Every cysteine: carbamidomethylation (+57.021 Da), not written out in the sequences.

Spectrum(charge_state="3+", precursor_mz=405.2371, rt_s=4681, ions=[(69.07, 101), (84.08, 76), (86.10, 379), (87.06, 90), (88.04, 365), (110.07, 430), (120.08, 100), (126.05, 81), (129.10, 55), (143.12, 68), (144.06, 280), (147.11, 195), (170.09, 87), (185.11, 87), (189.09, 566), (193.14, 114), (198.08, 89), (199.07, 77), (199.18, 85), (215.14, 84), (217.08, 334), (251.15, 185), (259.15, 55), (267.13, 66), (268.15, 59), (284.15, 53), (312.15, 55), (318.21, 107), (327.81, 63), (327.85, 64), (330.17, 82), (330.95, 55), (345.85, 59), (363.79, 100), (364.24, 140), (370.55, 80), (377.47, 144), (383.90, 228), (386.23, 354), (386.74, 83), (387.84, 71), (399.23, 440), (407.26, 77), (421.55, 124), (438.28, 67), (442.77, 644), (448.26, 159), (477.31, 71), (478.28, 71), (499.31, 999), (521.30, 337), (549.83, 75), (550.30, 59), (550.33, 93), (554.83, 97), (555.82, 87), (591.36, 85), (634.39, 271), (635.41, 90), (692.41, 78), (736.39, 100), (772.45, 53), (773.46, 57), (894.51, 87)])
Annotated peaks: 147.11 -> y1 +K, 407.26 -> y3 +LF, 521.30 -> y5 +GG, 634.39 -> y6 +L, 386.23 -> y7 2+ +H, 442.77 -> y8 2+ +L, 499.31 -> y9 2+ +L, 549.83 -> y10 2+ +T, 217.08 -> b2 +DT, 330.17 -> b3 +L, 199.07 -> b2-H2O, 312.15 -> b3-H2O, 88.04 -> a1, 189.09 -> a2, 399.23 -> precursor-H2O 3+, 215.14 -> int TL, 251.15 -> int LH, 86.10 -> imm L/I, 110.07 -> imm H, 120.08 -> imm F
Interpretation: DTLLHLGGLFK
Chance of being right: 99%
Formula: C57H92N14O15
Precursor mass error: +2.3 ppm
Share of listed intensity explained: 60%
Bond coverage: 8 of 10
Neutral mass: 1212.689 Da
Order taken from the database: L9-F10

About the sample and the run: Derived from Morus alba. The sample: material: suspension culture cells; extract: total protein, phenol extraction, tryptic digest; time: 24 h. For digestion, trypsin was used. Instrument: 6550 iFunnel Q-TOF LC/MS, CID.